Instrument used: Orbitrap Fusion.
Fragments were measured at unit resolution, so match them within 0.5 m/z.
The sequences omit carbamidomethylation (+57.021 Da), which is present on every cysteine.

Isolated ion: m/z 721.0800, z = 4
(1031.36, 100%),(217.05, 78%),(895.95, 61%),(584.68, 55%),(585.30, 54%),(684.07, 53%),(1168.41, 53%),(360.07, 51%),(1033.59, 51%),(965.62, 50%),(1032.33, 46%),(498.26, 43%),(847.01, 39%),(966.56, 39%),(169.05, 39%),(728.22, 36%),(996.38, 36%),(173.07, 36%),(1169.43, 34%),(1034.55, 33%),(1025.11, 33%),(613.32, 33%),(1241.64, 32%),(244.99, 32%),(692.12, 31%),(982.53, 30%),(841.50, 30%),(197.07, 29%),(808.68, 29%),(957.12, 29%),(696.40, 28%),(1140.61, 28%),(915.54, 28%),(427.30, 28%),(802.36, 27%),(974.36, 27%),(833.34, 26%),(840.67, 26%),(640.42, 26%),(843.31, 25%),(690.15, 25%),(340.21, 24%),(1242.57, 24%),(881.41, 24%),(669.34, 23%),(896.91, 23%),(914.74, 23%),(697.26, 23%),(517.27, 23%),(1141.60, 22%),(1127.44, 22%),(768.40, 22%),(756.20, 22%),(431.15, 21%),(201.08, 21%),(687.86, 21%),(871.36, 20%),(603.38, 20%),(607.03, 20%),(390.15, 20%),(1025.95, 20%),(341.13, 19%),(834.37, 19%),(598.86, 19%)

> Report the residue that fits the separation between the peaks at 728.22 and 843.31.
A difference of 115.09 is observed; it matches aspartate (D), residue mass 115.03.

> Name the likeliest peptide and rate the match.
VPFDAATLHTSTAMAAQHGMDDDGTGQK(+8)
Reliability: 99%

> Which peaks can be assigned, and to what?
y3: 340.21
y5: 498.26
y6: 613.32
y7: 728.22
y8: 843.31
y9: 974.36
y10: 1031.36
y11: 1168.41
y11^2: 584.68
y17^2: 871.36
y18^2: 914.74
y19^2: 965.62
y25^3: 847.01
y26^3: 895.95
b2: 197.07
b11: 1140.61
b12: 1241.64
a2: 169.05
y10 M+1: 1032.33
b11 M+1: 1141.60
y11 M+1: 1169.43
b12 M+1: 1242.57

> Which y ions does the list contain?
y3, y5, y6, y7, y8, y9, y10, y11, y17, y18, y19, y25 and y26.

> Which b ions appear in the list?
b2, b11 and b12.

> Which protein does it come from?
Gelsolin (GSN, P06396), residues 420 to 447.